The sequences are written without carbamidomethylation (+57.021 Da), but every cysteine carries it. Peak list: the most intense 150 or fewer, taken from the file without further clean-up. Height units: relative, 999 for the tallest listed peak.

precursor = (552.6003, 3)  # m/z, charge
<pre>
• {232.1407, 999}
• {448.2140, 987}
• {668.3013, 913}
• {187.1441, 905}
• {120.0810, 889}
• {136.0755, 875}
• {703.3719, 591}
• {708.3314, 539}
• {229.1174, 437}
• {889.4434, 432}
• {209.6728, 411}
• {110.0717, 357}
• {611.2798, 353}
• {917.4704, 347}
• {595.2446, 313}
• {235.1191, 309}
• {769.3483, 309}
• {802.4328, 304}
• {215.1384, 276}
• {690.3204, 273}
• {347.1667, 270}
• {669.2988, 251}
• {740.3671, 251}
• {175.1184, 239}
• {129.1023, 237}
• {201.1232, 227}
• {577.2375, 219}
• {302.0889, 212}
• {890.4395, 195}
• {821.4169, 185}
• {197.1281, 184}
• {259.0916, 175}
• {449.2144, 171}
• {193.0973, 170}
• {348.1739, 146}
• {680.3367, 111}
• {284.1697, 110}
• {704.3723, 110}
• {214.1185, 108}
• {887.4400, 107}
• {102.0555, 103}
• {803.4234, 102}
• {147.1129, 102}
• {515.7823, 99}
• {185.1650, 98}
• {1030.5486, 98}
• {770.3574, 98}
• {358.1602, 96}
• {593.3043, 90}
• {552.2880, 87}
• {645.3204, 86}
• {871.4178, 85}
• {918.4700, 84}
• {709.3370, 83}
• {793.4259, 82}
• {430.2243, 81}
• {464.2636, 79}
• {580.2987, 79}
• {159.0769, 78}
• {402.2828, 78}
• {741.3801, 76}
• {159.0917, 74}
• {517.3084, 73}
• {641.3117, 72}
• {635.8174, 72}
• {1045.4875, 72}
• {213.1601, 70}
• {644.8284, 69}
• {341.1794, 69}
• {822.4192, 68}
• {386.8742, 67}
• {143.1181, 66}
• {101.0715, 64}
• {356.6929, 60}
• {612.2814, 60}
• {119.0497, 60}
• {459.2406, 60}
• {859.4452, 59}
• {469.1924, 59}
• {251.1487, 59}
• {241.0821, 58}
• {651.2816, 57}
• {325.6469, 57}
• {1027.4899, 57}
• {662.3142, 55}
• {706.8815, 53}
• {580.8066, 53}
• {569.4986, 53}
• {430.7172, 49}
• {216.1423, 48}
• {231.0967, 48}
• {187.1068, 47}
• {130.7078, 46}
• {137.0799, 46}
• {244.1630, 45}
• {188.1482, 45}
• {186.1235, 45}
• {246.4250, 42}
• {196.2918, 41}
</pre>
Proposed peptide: VNLHEFFTGYTDGR [secure, 99%]
Modifications: none; Intensity explained: 43%; Bonds covered: 11 of 13; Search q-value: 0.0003; Precursor neutral mass: 1654.779 Da
Interpreted peaks: 175.1184 (y1), 232.1407 (y2), 347.1667 (y3), 448.2140 (y4), 611.2798 (y5), 668.3013 (y6), 769.3483 (y7), 214.1185 (b2), 464.2636 (b4), 593.3043 (b5), 740.3671 (b6), 887.4400 (b7), 651.2816 (y6-NH3), 325.6469 (y6-H2O^2), 1045.4875 (y9-H2O), 1027.4899 (b9-H2O), 186.1235 (a2), 859.4452 (a7), 159.0769 (int. TG), 251.1487 (int. LH), 102.0555 (Imm-E), 110.0717 (Imm-H), 120.0810 (Imm-F), 136.0755 (Imm-Y), 137.0799 (Imm-Y+i), 449.2144 (y4+i), 612.2814 (y5+i), 669.2988 (y6+i), 770.3574 (y7+i)

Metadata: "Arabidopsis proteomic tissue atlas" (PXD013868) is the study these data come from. The sample comes from Arabidopsis thaliana. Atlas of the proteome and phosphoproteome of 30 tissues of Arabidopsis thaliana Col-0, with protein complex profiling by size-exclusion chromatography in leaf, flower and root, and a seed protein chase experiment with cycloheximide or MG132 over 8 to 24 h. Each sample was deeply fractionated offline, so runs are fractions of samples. Sample details: strain: Columbia-0; genotype: wild type. The digesting enzyme was trypsin. Tandem mass spectra were obtained on Q Exactive HF by means of HCD fragmentation.